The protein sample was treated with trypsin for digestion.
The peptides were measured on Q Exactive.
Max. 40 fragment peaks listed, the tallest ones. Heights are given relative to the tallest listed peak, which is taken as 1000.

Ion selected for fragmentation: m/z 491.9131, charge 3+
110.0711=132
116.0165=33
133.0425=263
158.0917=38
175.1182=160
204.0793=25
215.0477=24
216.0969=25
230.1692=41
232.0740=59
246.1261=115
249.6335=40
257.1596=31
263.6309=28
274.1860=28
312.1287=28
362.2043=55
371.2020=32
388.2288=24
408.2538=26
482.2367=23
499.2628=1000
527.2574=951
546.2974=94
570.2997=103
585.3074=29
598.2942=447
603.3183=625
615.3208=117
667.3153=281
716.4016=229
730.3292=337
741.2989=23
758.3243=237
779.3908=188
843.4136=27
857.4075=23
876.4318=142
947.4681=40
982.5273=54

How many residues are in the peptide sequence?
Its length is 11 residues.

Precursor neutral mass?
The neutral mass is 1472.717 Da, from (m/z − 1.00728) × 3.

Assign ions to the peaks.
175.1182	y_1
274.1860	y_2
388.2288	y_3
546.2974	y_5
603.3183	y_6
716.4016	y_7
876.4318	y_8
947.4681	y_9
527.2574	b_2
598.2942	b_3
758.3243	b_4
158.0917	y_1-NH3
257.1596	y_2-NH3
371.2020	y_3-NH3
585.3074	y_6-H2O
362.2043	a_1
499.2628	a_2
570.2997	a_3
730.3292	a_4
204.0793	int AC[Carbamidomethyl]-CO
216.0969	int TN
232.0740	int AC[Carbamidomethyl]
110.0711	imm. H
133.0425	imm. C(cam)
230.1692	whole tag

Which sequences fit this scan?
[TMT6plex]-C[Carbamidomethyl]HAC[Carbamidomethyl]IGGTNVR - firm, 99%

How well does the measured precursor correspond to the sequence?
The error is -0.3 ppm, given a calculated m/z of 491.9133.

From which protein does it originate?
RNA helicase (NEMVEDRAFT_v1g236625, A7RTJ5), residues 138 to 148.

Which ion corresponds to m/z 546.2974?
m/z 546.2974, ion y_5, the last 5 residues (GTNVR), charge 1+.

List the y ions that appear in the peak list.
y1, y2, y3, y5, y6, y7, y8 and y9.